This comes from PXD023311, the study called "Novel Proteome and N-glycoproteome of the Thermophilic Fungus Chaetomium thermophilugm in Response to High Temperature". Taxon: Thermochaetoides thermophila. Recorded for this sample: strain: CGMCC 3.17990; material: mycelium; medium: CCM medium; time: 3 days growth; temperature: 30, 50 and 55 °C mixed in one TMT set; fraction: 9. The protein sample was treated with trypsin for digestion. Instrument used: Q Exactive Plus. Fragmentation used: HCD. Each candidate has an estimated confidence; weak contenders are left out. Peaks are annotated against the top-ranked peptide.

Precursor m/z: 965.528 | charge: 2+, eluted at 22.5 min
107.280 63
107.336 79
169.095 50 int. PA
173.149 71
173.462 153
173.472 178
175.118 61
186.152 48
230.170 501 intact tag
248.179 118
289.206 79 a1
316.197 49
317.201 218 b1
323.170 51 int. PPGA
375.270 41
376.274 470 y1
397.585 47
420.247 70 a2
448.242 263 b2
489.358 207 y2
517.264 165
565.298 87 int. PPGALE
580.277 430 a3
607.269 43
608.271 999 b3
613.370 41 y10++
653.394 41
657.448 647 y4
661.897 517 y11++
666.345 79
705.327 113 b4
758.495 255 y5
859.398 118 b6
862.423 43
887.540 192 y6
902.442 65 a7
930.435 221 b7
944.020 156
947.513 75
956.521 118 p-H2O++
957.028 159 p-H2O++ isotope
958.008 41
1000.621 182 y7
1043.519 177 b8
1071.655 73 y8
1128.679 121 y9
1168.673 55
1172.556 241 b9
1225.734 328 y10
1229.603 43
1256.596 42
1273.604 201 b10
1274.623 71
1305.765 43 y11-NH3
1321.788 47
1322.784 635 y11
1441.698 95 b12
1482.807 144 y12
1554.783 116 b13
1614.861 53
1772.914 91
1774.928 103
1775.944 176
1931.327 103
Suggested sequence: [+229.1629]-SMC[+57.0215]PPGALETPAIK[+229.1629], probability 99%
Formula: C79[13C]8H146N18[15N]2O24S2 | Monoisotopic mass: 1929.0469 Da | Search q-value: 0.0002 | Protein match: glutaryl-CoA dehydrogenase (ETF) (CTHT_0016680, G0S2B8) | Neutral mass: 1929.041 Da | Stretches of unproven order: P11-A12